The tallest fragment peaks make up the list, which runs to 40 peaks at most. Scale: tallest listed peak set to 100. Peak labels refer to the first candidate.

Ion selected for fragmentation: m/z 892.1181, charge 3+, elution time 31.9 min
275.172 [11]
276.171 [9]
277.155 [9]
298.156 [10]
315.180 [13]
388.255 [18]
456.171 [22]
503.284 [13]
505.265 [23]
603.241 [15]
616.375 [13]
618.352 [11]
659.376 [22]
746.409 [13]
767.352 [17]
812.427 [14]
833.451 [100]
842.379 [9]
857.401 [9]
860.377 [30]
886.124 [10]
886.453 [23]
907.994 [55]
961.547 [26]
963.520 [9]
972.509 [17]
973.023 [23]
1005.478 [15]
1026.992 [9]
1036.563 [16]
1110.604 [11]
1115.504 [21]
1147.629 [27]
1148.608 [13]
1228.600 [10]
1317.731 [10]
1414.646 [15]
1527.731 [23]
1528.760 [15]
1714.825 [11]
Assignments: y8+ (833.45), y17++ (907.99), b7+ (860.38), y10+ (1147.63), y9+ (961.55), b14+ (1527.73), prec-NH3+++ (886.45), b4+ (456.17), y12++ (659.38), b10+ (1115.50), y4+ (388.26), y18++ (972.51), y19++ (1036.56), b13+ (1414.65), b5+ (603.24), WK internal (315.18), y12+ (1317.73), prec-H2O+++ (886.12), FK internal (276.17), b15++ (857.40)
Sequence: (pyro)-QESQFKEPSALEGLWKPYQGGALK
Probability: 99%
Modified residues: cyclisation to pyroglutamate on the N-terminus
Molecular formula: C123H184N30O37
Calculated mass: 2673.3439 Da
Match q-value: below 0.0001
From protein: oxoglutarate dehydrogenase (succinyl-transferring) (sucA, Q1CZK3)
Protein positions: 538-561

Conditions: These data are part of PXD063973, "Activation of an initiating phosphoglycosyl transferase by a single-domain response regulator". Biological source: Myxococcus xanthus DK 1622. Recorded for this sample: strain: DK1622 background; material: cells. The protein sample was treated with trypsin for digestion. MS instrument: Orbitrap Exploris 480 | fragmentation: HCD.